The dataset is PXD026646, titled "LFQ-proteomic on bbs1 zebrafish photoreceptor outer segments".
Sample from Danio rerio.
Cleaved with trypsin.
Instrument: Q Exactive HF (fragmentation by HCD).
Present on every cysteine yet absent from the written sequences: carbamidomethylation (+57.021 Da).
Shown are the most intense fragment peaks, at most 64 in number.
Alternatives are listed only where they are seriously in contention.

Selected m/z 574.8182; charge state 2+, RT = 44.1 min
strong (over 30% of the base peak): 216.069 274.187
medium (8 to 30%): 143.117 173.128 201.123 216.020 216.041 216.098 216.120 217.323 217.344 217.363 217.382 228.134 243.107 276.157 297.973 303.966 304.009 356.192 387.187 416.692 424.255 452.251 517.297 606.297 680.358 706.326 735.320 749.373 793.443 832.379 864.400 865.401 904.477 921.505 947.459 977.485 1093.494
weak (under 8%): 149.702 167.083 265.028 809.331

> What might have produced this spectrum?
LNQLYLQEK (confident)

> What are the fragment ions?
{"228.134": "b2", "276.157": "y2", "356.192": "b3", "387.187": "y3-NH3", "452.251": "b4-NH3", "517.297": "y4", "680.358": "y5", "793.443": "y6", "904.477": "y7-NH3", "921.505": "y7"}

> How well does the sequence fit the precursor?
Error in ppm: -1.6 (calculated m/z 574.8191).

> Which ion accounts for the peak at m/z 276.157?
m/z 276.157 represents y2, namely the last 2 residues (EK), charge 1+.